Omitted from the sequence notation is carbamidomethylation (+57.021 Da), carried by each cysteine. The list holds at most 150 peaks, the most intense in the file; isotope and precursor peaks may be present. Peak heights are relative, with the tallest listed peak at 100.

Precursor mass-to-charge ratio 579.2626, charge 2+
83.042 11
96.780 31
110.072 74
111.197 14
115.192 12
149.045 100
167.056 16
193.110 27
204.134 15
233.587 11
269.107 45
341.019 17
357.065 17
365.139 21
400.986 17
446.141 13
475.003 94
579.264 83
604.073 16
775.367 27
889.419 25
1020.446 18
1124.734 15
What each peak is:
mz,ion
204.134,y2
889.419,y9
269.107,b2
365.139,b3-H2O
579.264,prec++
110.072,imm(H)
Rank 1: HMNPCGVGTGK - highly likely, 90%
Modifications: only the fixed ones; Chemical formula: C46H76N16O15S2; Mass error: -1.0 ppm; Backbone bonds with an ion: 2 of 10; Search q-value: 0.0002; Species: Bacillus subtilis; Measured neutral mass: 1156.511 Da; Residues whose order the peaks leave open: H1-M2, N3-T9, G10-K11

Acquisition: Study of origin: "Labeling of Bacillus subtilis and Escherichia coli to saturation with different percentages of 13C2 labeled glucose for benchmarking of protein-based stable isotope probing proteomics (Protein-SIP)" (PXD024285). Organisms in this study: Escherichia coli and Bacillus subtilis subsp. subtilis 6051-HGW. Conditions of this sample: strain: ATCC 6051; material: cells; medium: Bacillus minimal medium with glucose; treatment: glucose-2-13C labeling; dose: 0% 13C2 glucose (natural abundance). Digest: trypsin. The fragmentation method was HCD, and the measurements were made on Q Exactive Plus.